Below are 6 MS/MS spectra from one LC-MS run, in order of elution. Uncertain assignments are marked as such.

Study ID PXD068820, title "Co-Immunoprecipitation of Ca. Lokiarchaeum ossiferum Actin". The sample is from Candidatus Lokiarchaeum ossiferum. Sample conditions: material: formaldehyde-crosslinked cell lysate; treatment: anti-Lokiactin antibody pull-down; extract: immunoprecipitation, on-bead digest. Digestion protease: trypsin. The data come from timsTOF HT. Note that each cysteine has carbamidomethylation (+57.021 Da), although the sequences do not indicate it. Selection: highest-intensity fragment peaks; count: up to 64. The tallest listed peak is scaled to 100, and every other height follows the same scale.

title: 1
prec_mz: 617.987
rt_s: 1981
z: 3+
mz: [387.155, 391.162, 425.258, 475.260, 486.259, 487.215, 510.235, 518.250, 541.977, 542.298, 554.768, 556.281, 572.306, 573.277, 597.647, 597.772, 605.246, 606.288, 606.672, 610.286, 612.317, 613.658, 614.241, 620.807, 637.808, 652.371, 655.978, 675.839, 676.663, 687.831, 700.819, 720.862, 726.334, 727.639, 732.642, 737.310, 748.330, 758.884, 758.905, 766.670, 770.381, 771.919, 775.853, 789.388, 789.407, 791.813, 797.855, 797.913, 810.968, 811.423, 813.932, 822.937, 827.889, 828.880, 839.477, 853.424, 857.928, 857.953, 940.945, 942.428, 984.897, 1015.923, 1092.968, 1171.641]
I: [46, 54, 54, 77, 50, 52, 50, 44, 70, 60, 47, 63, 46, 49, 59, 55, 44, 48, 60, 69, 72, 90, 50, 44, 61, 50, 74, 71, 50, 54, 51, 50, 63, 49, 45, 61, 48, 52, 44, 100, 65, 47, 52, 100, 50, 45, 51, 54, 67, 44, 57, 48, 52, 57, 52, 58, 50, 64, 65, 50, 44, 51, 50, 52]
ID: HAQHFDKPQFILDQK (0.60)
Fragment matches:
y(14)²⁺	857.953
y(14)³⁺	572.306
b(13)²⁺	789.388
b(14)²⁺	853.424
y(4)-NH3	486.259
y(13)-NH3²⁺	813.932
b(10)-NH3²⁺	610.286
precursor-NH3³⁺	612.317

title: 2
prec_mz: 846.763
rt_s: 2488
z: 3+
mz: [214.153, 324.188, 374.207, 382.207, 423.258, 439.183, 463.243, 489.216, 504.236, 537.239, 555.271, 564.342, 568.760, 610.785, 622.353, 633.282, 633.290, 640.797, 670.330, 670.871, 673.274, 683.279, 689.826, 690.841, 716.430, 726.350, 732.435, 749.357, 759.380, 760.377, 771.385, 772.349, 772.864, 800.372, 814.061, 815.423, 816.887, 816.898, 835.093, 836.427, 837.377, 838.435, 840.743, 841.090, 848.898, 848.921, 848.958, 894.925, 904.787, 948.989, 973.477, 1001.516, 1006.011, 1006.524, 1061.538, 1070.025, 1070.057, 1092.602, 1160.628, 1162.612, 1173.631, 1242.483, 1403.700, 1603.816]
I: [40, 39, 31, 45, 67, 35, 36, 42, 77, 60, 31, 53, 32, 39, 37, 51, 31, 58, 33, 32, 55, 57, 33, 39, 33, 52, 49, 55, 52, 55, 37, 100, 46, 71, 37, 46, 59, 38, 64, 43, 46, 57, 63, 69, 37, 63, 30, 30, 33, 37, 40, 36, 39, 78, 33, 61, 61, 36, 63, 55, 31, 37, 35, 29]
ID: VYHENGVHAEELAEDLQTSIRK (0.90)
Mods: none
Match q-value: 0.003
Fragment matches:
y(6)	732.435
y(7)²⁺	423.258
y(10)	1160.628
y(19)²⁺	1070.025
y(20)³⁺	759.380
b(9)²⁺	504.236
b(10)²⁺	568.760
b(11)²⁺	633.282
b(12)²⁺	689.826
y(19)-NH3²⁺	1061.538
b(6)-NH3	683.279
b(16)-H2O²⁺	894.925
precursor-H2O³⁺	840.743
precursor-NH3³⁺	841.090

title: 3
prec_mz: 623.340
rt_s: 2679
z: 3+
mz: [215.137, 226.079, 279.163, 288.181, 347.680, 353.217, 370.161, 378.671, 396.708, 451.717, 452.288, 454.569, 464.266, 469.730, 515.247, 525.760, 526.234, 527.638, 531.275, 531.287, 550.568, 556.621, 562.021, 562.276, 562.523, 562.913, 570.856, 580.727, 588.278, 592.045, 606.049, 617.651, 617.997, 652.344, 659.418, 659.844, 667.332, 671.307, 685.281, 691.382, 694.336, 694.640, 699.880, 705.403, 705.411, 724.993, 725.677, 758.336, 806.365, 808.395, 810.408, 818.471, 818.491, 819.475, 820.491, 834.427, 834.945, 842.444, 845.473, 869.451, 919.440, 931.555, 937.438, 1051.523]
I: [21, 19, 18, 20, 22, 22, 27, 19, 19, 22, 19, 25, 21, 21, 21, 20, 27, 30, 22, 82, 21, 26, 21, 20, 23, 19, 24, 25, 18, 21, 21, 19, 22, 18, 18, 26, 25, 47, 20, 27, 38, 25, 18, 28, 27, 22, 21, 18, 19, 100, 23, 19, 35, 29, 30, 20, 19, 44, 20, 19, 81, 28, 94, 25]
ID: IALVHNGIIENYQDLR (0.90)
Mods: none
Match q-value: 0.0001
Fragment matches:
y(4)	531.287
y(5)²⁺	347.680
y(6)	808.395
y(7)	937.438
y(8)²⁺	525.760
y(14)²⁺	842.444
b(7)	705.403
b(8)	818.491
y(15)-NH3²⁺	869.451

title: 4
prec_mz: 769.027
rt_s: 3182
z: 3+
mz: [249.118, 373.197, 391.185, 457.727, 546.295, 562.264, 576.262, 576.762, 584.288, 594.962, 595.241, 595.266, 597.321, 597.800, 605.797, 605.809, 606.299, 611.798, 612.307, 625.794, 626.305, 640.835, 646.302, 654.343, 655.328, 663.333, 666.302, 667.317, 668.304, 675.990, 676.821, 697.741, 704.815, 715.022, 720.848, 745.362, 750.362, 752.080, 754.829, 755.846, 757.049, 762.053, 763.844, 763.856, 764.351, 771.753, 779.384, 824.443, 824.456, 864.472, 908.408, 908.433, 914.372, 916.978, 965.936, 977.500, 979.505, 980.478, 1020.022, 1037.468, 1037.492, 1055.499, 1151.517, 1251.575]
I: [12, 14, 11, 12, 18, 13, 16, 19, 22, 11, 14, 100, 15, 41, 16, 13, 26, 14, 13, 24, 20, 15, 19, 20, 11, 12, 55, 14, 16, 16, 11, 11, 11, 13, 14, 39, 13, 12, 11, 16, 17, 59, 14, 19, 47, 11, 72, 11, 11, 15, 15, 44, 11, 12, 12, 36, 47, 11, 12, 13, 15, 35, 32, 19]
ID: ERLCSVYENVFEIAPCYR (0.99)
Mods: only the fixed ones
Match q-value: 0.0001
Fragment matches:
y(4)	595.266
y(5)	666.302
y(6)	779.384
y(8)	1055.499
b(5)	646.302
b(6)	745.362
b(7)	908.433
b(8)	1037.468
b(9)	1151.517
b(9)²⁺	576.262
b(10)²⁺	625.794
b(12)²⁺	763.856
y(8)-H2O	1037.492
y(10)-NH3	1251.575
y(10)-NH3²⁺	626.305
b(9)²⁺ isotope	576.762

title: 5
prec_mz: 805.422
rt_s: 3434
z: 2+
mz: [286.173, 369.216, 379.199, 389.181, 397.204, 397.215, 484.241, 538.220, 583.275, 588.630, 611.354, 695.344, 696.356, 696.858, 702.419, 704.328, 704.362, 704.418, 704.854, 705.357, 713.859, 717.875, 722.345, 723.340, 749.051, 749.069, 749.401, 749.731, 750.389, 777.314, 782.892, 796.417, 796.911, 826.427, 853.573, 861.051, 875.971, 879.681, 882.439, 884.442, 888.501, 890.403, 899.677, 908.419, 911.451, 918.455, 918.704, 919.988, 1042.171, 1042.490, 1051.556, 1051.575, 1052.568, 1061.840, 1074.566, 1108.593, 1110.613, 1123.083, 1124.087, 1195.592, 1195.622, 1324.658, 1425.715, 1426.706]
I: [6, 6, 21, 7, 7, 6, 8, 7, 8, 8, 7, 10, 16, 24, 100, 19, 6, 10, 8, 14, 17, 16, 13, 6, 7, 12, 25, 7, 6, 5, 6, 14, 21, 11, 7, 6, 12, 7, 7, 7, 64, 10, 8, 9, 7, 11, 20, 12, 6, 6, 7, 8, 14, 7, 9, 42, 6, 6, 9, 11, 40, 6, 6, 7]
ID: LATESGYWPLITMK (0.99)
Mods: none
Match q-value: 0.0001
Fragment matches:
y(3)	379.199
y(6)	702.419
y(7)	888.501
y(8)	1051.556
y(9)	1108.593
y(10)	1195.622
y(11)	1324.658
y(12)	1425.715
b(3)	286.173
b(7)	722.345
b(8)	908.419
y(12)-H2O²⁺	704.362
y(12)-NH3²⁺	704.854
b(4)-H2O	397.204
b(5)-H2O	484.241
b(7)-H2O	704.328
b(8)-H2O	890.403
precursor-H2O²⁺	796.417
precursor-NH3²⁺	796.911
y(12)-NH3²⁺ isotope	705.357

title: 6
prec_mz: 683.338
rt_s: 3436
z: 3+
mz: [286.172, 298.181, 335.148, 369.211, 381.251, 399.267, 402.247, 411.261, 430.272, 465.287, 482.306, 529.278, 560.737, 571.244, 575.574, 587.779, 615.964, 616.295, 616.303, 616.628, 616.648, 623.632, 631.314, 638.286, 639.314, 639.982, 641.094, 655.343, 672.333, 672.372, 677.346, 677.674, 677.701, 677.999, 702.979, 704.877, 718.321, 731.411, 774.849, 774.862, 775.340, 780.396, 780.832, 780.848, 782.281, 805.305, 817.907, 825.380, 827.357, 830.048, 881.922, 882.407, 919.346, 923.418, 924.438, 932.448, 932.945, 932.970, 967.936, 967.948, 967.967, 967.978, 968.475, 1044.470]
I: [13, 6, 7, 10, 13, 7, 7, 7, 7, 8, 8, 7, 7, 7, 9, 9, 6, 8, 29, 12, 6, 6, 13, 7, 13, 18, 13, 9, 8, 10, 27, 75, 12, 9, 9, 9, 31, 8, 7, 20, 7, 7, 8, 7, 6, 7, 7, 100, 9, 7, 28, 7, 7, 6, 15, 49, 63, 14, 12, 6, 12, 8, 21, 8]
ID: IATLTIDFEHFENDLNR (0.99)
Mods: none
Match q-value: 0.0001
Fragment matches:
y(3)	402.247
y(5)	631.314
y(8)	1044.470
y(11)²⁺	718.321
y(12)²⁺	774.862
y(13)²⁺	825.380
y(14)²⁺	881.922
y(15)²⁺	932.448
y(16)²⁺	967.967
b(3)	286.172
b(4)	399.267
b(4)-H2O	381.251
b(5)-H2O	482.306
precursor-H2O³⁺	677.346
precursor-NH3³⁺	677.674
y(15)²⁺ isotope	932.945
y(16)²⁺ isotope	968.475